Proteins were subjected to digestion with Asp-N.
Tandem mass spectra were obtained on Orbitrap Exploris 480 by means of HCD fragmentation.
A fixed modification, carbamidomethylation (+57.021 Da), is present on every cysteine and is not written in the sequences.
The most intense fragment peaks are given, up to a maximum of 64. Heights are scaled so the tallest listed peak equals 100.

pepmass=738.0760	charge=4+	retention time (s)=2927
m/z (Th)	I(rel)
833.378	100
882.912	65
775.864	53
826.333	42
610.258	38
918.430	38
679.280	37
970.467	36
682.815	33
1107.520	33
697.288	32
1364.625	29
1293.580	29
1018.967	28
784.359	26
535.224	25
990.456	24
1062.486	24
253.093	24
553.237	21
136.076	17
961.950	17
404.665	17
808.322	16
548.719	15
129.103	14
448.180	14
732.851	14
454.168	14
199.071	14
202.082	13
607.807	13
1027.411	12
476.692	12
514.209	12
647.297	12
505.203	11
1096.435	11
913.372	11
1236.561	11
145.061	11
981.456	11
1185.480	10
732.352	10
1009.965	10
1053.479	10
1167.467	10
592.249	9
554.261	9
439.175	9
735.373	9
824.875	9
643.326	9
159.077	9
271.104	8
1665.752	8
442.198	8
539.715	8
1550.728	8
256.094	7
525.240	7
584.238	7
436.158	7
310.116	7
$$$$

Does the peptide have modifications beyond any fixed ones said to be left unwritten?
No, nothing to report.

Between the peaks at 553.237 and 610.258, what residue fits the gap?
Gap: 57.021 | Match: glycine (G) | Residue mass: 57.021

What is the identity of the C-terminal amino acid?
G, glycine.

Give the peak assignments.
784.359  y8
970.467  y10
1107.520  y11
554.261  y11(2+)
1236.561  y12
1293.580  y13
647.297  y13(2+)
1364.625  y14
682.815  y14(2+)
732.352  y15(2+)
1550.728  y16
775.864  y16(2+)
1665.752  y17
833.378  y17(2+)
882.912  y18(2+)
918.430  y19(2+)
961.950  y20(2+)
990.456  y21(2+)
1018.967  y22(2+)
1062.486  y23(2+)
253.093  b2
310.116  b3
454.168  b5
553.237  b6
610.258  b7
697.288  b8
826.333  b9
913.372  b10
1027.411  b12
514.209  b12(2+)
1185.480  b14
824.875  y17-NH3(2+)
981.456  y21-H2O(2+)
1009.965  y22-H2O(2+)
1053.479  y23-H2O(2+)
436.158  b5-H2O
535.224  b6-H2O
592.249  b7-H2O
679.280  b8-H2O
808.322  b9-H2O
404.665  b9-H2O(2+)
448.180  b10-H2O(2+)
476.692  b11-H2O(2+)
505.203  b12-H2O(2+)
1096.435  b13-H2O
548.719  b13-H2O(2+)
1167.467  b14-H2O
584.238  b14-H2O(2+)
525.240  a6
145.061  int(GS)
159.077  int(SA)
202.082  int(GGS)
136.076  imm(Y)
732.851  y15(2+) iso1

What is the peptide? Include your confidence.
DHGGSVGSESGGSAVDSVAGEHSVSGRSSAYG
Est. probability: 98%
Also possible: none close

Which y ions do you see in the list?
y8, y10, y11, y12, y13, y14, y15, y16, y17, y18, y19, y20, y21, y22 and y23.

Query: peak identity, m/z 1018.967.
Peak at m/z 1018.967, assigned y22(2+): the last 22 residues (GGSAVDSVAGEHSVSGRSSAYG), charge 2+.

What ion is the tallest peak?
m/z: 833.378 | Ion: y17(2+) | Description: the last 17 residues (DSVAGEHSVSGRSSAYG), charge 2+

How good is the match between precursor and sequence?
The mass error is -0.7 ppm, as the calculated m/z is 738.0765.